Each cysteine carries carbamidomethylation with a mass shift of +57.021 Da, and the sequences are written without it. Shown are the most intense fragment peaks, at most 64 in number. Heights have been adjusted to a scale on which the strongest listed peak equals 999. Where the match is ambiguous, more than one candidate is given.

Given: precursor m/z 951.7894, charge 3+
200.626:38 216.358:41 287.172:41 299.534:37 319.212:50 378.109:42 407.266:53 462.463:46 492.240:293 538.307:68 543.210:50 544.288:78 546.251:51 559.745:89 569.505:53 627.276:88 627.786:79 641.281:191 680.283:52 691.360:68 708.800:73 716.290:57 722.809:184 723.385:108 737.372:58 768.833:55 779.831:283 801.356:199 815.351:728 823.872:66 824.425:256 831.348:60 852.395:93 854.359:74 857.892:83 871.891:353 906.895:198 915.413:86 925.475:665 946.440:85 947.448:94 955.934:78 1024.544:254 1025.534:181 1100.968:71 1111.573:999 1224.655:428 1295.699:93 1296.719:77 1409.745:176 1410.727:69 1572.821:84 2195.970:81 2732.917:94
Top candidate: AKAEAEHDEHYYNAISVTTSYNLAR [99%]
Mods: none; Elemental formula: C124H185N35O43; Precursor mass error: +3.4 ppm; Intensity explained: 67%; Bond coverage: 12 of 24; Observed mass: 2852.346 Da; Residues whose order the peaks leave open: A1-H7, E9-H10, S20-R25
Ions assigned: y6 (723.385), y7 +T (824.425), y8 +T (925.475), y9 +V (1024.544), y10 +S (1111.573), y11 +I (1224.655), y12 +A (1295.699), y13 +N (1409.745), y14 +Y (1572.821), b7 (737.372), b8 +D (852.395), b10 2+ +EH (559.745), b11 2+ +Y (641.281), b12 2+ +Y (722.809), b13 2+ +N (779.831), b14 2+ +A (815.351), b15 2+ +I (871.891), b16 2+ +S (915.413), b16-NH3 2+ (906.895), b17-H2O 2+ (955.934)

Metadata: Biological source: Homo sapiens. Recorded for this sample: material: peripheral blood mononuclear cell nuclear extract; treatment: none (nuclear proteome); extract: nuclear extract, FASP digest; method: label-free, SAX fractionation; fraction: SAX pH 5. The protease here was trypsin. The technique used to fragment the peptides was HCD.